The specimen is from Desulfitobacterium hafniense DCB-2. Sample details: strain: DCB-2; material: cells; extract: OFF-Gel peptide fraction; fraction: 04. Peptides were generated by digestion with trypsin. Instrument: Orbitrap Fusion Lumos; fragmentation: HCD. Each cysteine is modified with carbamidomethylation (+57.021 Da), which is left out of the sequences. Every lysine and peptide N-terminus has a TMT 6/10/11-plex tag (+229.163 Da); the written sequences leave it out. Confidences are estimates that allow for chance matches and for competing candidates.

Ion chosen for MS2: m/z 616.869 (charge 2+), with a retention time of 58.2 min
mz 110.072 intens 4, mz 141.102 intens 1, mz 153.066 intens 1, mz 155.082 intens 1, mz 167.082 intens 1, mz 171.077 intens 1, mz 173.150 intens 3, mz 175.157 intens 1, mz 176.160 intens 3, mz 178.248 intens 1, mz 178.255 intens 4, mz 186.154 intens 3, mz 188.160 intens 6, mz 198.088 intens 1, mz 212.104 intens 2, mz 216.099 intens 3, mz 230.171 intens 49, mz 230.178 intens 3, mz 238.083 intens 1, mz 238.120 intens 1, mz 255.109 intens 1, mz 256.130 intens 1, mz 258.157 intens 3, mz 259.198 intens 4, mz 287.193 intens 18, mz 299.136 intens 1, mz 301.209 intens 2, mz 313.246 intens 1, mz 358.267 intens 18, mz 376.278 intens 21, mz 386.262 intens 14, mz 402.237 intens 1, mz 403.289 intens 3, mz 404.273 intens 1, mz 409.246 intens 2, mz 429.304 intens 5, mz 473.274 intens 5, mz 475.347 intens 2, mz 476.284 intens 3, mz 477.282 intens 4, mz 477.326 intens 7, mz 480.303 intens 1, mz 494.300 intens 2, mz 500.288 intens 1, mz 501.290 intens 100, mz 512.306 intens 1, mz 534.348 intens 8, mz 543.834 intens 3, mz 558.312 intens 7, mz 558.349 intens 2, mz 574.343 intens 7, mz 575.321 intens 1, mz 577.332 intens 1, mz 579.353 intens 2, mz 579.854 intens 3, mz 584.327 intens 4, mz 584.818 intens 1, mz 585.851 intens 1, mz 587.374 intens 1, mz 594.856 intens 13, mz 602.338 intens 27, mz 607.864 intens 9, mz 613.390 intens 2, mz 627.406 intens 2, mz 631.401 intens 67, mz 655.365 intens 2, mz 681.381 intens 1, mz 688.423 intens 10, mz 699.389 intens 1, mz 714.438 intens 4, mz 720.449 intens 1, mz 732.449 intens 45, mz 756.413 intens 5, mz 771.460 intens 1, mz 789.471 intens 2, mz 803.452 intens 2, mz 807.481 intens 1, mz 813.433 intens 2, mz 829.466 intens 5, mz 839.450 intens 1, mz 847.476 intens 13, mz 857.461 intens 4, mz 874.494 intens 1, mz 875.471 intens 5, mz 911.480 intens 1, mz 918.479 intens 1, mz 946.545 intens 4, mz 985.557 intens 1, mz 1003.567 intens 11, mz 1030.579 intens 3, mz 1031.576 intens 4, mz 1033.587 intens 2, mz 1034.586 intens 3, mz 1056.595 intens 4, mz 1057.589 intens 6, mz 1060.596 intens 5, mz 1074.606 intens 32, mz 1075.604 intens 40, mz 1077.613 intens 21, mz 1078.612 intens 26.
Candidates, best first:
1. GVDTPGTK: confident, 99%
Mods: only the fixed ones | Molecular formula: C48[13C]8H95N11[15N]2O17 | Matched intensity: 59% | Source protein: Proline--tRNA ligase (proS, B8FR28) | Neutral mass: 1231.723 Da | Order not fixed by the main ion series: none
What each peak is: 376.278: y1, 477.326: y2, 534.348: y3, 631.401: y4, 732.449: y5, 847.476: y6, 946.545: y7, 287.193: b1, 386.262: b2, 501.290: b3, 602.338: b4, 699.389: b5, 756.413: b6, 857.461: b7, 613.390: y4-H2O, 714.438: y5-H2O, 829.466: y6-H2O, 584.327: b4-H2O, 681.381: b5-H2O, 839.450: b7-H2O, 259.198: a1, 358.267: a2, 574.343: a4, 607.864: prec-H2O²⁺, 155.082: internal PG, 238.120: internal TPG-H2O, 256.130: internal TPG, 230.171: tag ion